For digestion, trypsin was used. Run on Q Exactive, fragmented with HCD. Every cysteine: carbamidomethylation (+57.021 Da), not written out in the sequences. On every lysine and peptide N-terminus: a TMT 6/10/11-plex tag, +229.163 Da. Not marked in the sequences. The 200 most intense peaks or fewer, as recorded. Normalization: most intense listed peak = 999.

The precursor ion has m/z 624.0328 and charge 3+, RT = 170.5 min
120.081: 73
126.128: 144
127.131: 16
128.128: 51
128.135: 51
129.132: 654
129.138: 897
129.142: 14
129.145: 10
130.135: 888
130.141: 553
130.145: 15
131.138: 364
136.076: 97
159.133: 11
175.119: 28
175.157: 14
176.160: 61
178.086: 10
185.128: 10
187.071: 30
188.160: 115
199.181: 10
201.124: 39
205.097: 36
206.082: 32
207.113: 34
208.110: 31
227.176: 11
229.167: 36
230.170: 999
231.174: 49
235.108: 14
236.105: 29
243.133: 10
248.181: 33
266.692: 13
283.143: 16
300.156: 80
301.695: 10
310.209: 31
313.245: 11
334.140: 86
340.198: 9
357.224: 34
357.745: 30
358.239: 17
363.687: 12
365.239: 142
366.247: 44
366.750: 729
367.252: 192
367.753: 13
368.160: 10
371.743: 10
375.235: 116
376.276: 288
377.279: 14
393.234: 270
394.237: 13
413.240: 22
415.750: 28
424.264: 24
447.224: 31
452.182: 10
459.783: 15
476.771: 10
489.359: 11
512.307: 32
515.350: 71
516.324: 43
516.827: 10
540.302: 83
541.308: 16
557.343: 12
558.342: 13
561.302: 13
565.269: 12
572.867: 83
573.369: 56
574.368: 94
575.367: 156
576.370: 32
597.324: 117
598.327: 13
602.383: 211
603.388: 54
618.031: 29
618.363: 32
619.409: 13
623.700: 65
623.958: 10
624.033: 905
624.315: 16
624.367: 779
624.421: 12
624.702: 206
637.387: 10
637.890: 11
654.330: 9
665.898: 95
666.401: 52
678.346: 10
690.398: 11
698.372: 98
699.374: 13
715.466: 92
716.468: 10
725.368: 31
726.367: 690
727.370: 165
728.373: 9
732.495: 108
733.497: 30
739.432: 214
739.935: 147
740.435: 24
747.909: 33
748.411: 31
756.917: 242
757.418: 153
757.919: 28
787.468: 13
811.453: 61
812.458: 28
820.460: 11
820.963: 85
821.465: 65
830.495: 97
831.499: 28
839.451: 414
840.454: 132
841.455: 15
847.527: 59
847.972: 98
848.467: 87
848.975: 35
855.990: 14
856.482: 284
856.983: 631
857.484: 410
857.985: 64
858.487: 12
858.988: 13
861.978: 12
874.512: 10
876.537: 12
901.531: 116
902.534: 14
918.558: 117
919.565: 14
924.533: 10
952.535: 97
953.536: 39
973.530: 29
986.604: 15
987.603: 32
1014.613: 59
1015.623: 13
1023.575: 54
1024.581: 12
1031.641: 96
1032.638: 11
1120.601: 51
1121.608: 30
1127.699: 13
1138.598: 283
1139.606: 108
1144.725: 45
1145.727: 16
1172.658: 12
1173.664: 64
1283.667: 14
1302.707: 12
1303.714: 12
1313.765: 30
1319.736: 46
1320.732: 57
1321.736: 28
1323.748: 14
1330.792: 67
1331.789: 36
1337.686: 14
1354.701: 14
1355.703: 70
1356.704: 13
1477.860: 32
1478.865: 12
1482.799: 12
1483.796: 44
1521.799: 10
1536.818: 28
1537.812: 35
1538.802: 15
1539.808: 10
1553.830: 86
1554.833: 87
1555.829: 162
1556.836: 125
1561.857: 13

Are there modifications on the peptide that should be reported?
No, there is none to report.

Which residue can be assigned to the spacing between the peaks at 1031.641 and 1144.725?
They sit 113.084 apart, and that matches leucine or isoleucine (L/I) (residue mass 113.084).

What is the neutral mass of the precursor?
With 1.00728 as the proton mass, (m/z − 1.00728) × 3 = 1869.077 Da.

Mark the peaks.
376.28 = y(1) +K | 266.69 = y(2)++ +R | 619.41 = y(3) +S | 310.21 = y(3)++ | 732.50 = y(4) +L | 366.75 = y(4)++ | 847.53 = y(5) +D | 424.26 = y(5)++ | 918.56 = y(6) +A | 459.78 = y(6)++ | 1031.64 = y(7) +L | 516.32 = y(7)++ | 1144.73 = y(8) +L | 572.87 = y(8)++ | 637.39 = y(9)++ +E | 1330.79 = y(10) +G | 665.90 = y(10)++ | 1477.86 = y(11) +F | 739.43 = y(11)++ | 393.23 = b(1) +Y | 540.30 = b(2) +F | 597.32 = b(3) +G | 726.37 = b(4) +E | 839.45 = b(5) +L | 952.54 = b(6) +L | 1023.58 = b(7) +A | 1138.60 = b(8) +D | 747.91 = b(11)++ +LSR | 515.35 = y(2)-NH3 | 602.38 = y(3)-NH3 | 301.70 = y(3)-NH3++ | 715.47 = y(4)-NH3 | 357.75 = y(4)-H2O++ | 358.24 = y(4)-NH3++ | 830.50 = y(5)-NH3 | 415.75 = y(5)-NH3++ | 901.53 = y(6)-NH3 | 1014.61 = y(7)-NH3 | 1127.70 = y(8)-NH3 | 1313.77 = y(10)-NH3 | 365.24 = a(1) | 512.31 = a(2) | 698.37 = a(4) | 811.45 = a(5) | 618.03 = precursor-H2O+++ | 624.03 = precursor+++ | 185.13 = int. LA | 187.07 = int. GE | 199.18 = int. LL-CO | 201.12 = int. LS | 205.10 = int. FG | 227.18 = int. LL | 243.13 = int. EL | 300.16 = int. GEL | 334.14 = int. FGE | 357.22 = int. LSR | 413.24 = int. GELL | 447.22 = int. FGEL | 120.08 = imm. F | 136.08 = imm. Y | 230.17 = cleaved tag | 126.13 = tag reporter | 127.13 = tag reporter | 128.13 = tag reporter | 128.14 = tag reporter | 129.13 = tag reporter | 129.14 = tag reporter | 129.14 = tag reporter | 129.15 = tag reporter | 130.14 = tag reporter | 130.14 = tag reporter | 130.15 = tag reporter | 131.14 = tag reporter | 231.17 = cleaved tag 13C | 367.25 = y(4)++ 13C | 367.75 = y(4)++ 13C2 | 377.28 = y(1) 13C | 394.24 = b(1) 13C | 516.83 = y(7)++ 13C | 541.31 = b(2) 13C | 573.37 = y(8)++ 13C | 598.33 = b(3) 13C | 603.39 = y(3)-NH3 13C | 618.36 = precursor-H2O+++ 13C | 624.37 = precursor+++ 13C | 624.70 = precursor+++ 13C2 | 637.89 = y(9)++ 13C | 666.40 = y(10)++ 13C | 699.37 = a(4) 13C | 716.47 = y(4)-NH3 13C | 727.37 = b(4) 13C | 728.37 = b(4) 13C2 | 733.50 = y(4) 13C | 739.94 = y(11)++ 13C | 740.44 = y(11)++ 13C2 | 748.41 = b(11)++ 13C | 812.46 = a(5) 13C | 831.50 = y(5)-NH3 13C | 840.45 = b(5) 13C | 841.46 = b(5) 13C2 | 902.53 = y(6)-NH3 13C | 919.57 = y(6) 13C | 953.54 = b(6) 13C | 1015.62 = y(7)-NH3 13C | 1024.58 = b(7) 13C | 1032.64 = y(7) 13C | 1139.61 = b(8) 13C | 1145.73 = y(8) 13C | 1331.79 = y(10) 13C | 1478.87 = y(11) 13C

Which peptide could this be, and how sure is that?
{"YFGELLADLSRK": "almost certain, 99%"}